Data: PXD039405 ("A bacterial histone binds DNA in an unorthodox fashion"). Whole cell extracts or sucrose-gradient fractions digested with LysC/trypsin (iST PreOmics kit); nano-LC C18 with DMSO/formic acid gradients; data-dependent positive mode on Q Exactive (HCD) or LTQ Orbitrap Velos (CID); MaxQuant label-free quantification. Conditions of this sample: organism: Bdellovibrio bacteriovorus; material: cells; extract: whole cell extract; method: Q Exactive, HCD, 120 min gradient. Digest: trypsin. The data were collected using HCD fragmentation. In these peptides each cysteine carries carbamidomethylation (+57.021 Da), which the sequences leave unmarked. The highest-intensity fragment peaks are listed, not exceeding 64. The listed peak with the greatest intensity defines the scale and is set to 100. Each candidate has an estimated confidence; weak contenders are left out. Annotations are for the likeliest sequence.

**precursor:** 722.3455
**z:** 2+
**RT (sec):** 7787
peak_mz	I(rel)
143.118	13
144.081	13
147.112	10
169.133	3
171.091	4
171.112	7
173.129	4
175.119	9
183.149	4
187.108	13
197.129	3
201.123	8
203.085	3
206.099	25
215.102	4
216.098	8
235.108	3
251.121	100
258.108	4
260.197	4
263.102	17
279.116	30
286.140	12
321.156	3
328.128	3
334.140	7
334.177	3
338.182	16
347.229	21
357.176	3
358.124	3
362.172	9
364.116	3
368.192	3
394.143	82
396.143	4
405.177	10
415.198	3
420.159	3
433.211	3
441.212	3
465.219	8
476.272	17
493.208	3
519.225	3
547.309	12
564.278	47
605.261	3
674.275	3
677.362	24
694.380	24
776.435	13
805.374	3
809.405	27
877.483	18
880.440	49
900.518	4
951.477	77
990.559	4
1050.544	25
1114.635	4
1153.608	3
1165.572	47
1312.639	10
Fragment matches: 143.118 is int. VA-CO | 147.112 is y1 | 171.112 is int. VA | 173.129 is int. SL-CO | 187.108 is int. DV-CO | 201.123 is int. SL | 215.102 is int. DV | 235.108 is int. FD-CO | 251.121 is a2 | 258.108 is int. AAD | 260.197 is y2 | 263.102 is int. FD | 279.116 is b2 | 286.140 is int. DVA | 334.140 is int. ADF | 347.229 is y3 | 357.176 is int. DVAA | 362.172 is int. FDV | 394.143 is b3 | 405.177 is int. AADF | 433.211 is int. FDVA | 465.219 is a4 | 476.272 is y4 | 493.208 is b4 | 547.309 is y5 | 694.380 is y6 | 809.405 is y7 | 880.440 is y8 | 951.477 is y9 | 1050.544 is y10 | 1165.572 is y11 | 1312.639 is y12
Matches:
1) MFDVAADFAESLK | near certain
Chemical formula: C65H98N14O21S | Calculated monoisotopic mass: 1442.6752 Da | Precursor error: +0.9 ppm | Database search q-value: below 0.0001